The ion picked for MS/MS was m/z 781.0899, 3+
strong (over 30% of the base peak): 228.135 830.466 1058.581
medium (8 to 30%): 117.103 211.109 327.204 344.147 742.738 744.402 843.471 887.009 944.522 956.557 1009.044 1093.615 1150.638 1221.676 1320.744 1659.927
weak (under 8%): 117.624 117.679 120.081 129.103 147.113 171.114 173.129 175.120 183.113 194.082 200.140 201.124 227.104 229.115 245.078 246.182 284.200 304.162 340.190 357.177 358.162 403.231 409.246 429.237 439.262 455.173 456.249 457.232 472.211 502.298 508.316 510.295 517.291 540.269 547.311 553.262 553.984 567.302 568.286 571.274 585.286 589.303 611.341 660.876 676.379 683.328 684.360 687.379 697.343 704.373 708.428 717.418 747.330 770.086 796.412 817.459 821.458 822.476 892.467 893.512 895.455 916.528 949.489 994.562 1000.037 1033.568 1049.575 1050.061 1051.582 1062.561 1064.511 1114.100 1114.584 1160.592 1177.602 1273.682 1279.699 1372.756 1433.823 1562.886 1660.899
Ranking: {"IGLFSKDMGIDLGTANSLVYVK": "90%"}
Modifications: none; Calculated mass: 2340.2399 Da; Precursor error: +3.4 ppm; Backbone bonds with an ion: 16 of 21; Precursor neutral mass: 2340.248 Da; Stretches of unproven order: F4-M8, S17-L18
Annotation: {"120.081": "imm. F", "129.103": "y1-H2O", "147.113": "y1", "171.114": "b2", "246.182": "y2", "284.200": "b3", "403.231": "y7-NH3^2+", "409.246": "y3", "508.316": "y4", "517.291": "y10-H2O^2+", "589.303": "b11^2+", "708.428": "y6", "744.402": "b7-NH3", "822.476": "y7", "892.467": "b8", "893.512": "y8", "949.489": "b9", "994.562": "y9", "1033.568": "y10-H2O", "1051.582": "y10", "1062.561": "b10", "1114.584": "y21^2+", "1177.602": "b11", "1279.699": "y12"}
Likely interfering peptide: VQVEDIPEIVAGHLVGGQVVER/3 at m/z 781.76, with y1 175.120, b2 228.135, y2 304.162, b3 327.204, b4 456.249, y4 502.298, b5 571.274, b6 684.360, y6 687.379, y8 843.471, y9 956.557, y10 1093.615, y11 1150.638, y12 1221.676, y13 1320.744, y14 1433.823, y16 1659.927

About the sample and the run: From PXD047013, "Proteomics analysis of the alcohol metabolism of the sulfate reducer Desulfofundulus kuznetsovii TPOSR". The sample was obtained from Desulfofundulus sp. TPOSR. Recorded for this sample: strain: TPOSR (DSM 110707); genome: GCF_011393055.1; material: cells; treatment: lactate (20 mM) as electron donor; time: mid-exponential phase. Protein digestion was performed with trypsin. Acquisition: HCD on Orbitrap Exploris 480.